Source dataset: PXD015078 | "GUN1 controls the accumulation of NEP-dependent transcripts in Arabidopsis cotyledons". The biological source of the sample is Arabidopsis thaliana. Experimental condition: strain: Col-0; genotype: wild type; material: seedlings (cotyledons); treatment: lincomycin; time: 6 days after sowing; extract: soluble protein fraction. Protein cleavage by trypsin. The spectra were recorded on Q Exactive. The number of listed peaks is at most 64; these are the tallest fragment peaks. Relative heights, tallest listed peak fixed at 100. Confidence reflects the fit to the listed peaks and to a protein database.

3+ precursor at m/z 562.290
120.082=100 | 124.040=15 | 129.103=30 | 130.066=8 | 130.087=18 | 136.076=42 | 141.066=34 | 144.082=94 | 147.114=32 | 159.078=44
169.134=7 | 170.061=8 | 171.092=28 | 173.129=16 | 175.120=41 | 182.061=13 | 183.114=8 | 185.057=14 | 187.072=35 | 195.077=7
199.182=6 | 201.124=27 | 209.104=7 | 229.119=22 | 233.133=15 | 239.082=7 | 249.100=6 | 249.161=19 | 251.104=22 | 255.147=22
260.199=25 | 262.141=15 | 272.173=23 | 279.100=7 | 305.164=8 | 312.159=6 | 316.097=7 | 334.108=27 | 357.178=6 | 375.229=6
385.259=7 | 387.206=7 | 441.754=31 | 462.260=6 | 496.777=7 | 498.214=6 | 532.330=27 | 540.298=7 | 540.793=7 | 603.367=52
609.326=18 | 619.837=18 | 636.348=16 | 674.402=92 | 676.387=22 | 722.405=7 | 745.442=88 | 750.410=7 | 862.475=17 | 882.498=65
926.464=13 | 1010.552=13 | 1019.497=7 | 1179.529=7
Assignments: 175.120 -> y1 | 272.173 -> y2 | 385.259 -> y3 | 532.330 -> y4 | 603.367 -> y5 | 674.402 -> y6 | 745.442 -> y7 | 882.498 -> y8 | 441.754 -> y8²⁺ | 1010.552 -> y9 | 619.837 -> y11²⁺ | 676.387 -> y12²⁺ | 187.072 -> b2 | 334.108 -> b3 | 255.147 -> y2-NH3 | 316.097 -> b3-H2O | 159.078 -> a2 | 201.124 -> internal-LD-CO | 209.104 -> internal-HA | 229.119 -> internal-LD | 357.178 -> internal-DLQ | 120.082 -> imm F
Potential peptides:
- GEM(+15.99)LDLQHAAAFLPR 0.99
Theoretical neutral mass: 1683.8403 Da | Bond coverage: 12 of 14 | Measured neutral mass: 1683.848 Da